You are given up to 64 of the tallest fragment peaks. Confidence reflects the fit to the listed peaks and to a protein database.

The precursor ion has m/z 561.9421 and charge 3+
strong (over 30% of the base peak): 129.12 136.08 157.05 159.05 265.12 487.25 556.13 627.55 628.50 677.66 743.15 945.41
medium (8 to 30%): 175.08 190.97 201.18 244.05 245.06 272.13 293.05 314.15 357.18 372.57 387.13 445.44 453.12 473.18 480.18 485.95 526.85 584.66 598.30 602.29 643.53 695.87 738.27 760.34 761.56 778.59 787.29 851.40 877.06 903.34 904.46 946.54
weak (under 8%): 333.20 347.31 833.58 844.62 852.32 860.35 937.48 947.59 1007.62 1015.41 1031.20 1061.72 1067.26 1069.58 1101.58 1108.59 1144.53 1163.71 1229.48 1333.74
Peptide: QAMVSDRTEAFTTAR - firm, 99%
Modifications: none
Elemental formula: C69H114N22O25S
Calculated monoisotopic mass: 1682.8046 Da
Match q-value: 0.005
From protein: ATP-binding cassette sub-family D member 2 (Abcd2, Q61285)
Observed mass: 1682.804 Da
Ions assigned: 157.05: y_1-H2O | 175.08: y_1 | 314.15: b_3-NH3 | 347.31: y_3 | 445.44: b_8++ | 526.85: y_9++ | 556.13: precursor-H2O+++ | 584.66: y_10++ | 627.55: y_11++ | 677.66: y_12++ | 743.15: y_13++ | 778.59: y_14++

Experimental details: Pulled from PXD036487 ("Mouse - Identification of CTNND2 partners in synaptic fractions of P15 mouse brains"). The analysed material came from Mus musculus. Protein cleavage by trypsin. Fragmentation: HCD; instrument: Orbitrap Fusion. Low-resolution MS/MS; allow 0.5 m/z on fragment masses.